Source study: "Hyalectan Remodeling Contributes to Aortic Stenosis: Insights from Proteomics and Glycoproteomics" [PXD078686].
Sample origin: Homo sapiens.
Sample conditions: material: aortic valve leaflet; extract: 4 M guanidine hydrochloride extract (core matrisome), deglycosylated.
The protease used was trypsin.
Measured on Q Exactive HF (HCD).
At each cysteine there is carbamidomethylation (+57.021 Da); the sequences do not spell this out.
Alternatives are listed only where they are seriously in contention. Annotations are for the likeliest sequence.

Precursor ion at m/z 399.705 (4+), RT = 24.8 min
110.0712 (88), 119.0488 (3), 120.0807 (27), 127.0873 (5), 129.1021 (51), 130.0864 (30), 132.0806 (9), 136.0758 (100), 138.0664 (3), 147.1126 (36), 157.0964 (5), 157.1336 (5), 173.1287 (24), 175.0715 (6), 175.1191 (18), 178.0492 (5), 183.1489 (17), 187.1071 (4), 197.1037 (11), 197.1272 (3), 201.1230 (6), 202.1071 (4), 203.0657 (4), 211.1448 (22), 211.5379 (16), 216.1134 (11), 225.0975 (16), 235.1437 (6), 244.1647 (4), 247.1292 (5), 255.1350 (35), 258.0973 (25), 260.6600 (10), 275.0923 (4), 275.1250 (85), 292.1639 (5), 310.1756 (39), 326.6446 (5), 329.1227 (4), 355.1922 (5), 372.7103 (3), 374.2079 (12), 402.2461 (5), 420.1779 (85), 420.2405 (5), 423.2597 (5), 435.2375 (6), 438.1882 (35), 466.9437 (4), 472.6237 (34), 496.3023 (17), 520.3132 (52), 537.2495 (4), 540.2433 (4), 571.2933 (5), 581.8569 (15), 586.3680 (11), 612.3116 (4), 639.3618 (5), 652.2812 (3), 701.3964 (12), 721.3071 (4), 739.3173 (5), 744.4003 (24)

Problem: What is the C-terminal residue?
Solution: Lysine (K).

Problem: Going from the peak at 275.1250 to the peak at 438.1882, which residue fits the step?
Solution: The spacing comes out at 163.0632. That corresponds to tyrosine (Y), residue mass 163.0633.

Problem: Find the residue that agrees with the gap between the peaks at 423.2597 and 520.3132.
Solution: A difference of 97.0535 is observed; it matches proline (P), residue mass 97.0528.

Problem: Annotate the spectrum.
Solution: {"136.0758": "Y immonium", "110.0712": "H immonium", "275.1250": "b2", "420.1779": "b3-H2O", "520.3132": "y4", "129.1021": "y1-H2O", "310.1756": "y2", "147.1126": "y1", "438.1882": "b3", "130.0864": "y1-NH3", "173.1287": "int. SI-CO", "744.4003": "y6", "211.1448": "int. PL", "183.1489": "int. PL-CO", "225.0975": "int. SH", "374.2079": "int. PLY", "197.1037": "int. SH-CO", "260.6600": "y4++", "201.1230": "int. SI", "175.0715": "int. DS-CO", "435.2375": "int. ISHP", "423.2597": "y3", "326.6446": "b5++", "739.3173": "b6", "247.1292": "a2", "571.2933": "y10-NH3++", "292.1639": "y2-H2O", "420.2405": "y7-H2O++", "203.0657": "int. DS", "721.3071": "b6-H2O", "138.0664": "b2++", "652.2812": "b5", "372.7103": "y6++"}

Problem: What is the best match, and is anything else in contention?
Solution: HHYVDSISHPLYK (near certain)

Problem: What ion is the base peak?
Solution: m/z 136.0758 = Y immonium; the immonium ion of tyrosine.

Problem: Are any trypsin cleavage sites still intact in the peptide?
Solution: Zero missed sites.

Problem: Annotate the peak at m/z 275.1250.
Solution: The ion b2 gives the peak at m/z 275.1250; it corresponds to the first 2 residues (HH), charge 1+.

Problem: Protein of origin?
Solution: Norrin (NDP, Q00604), residues 42 to 54.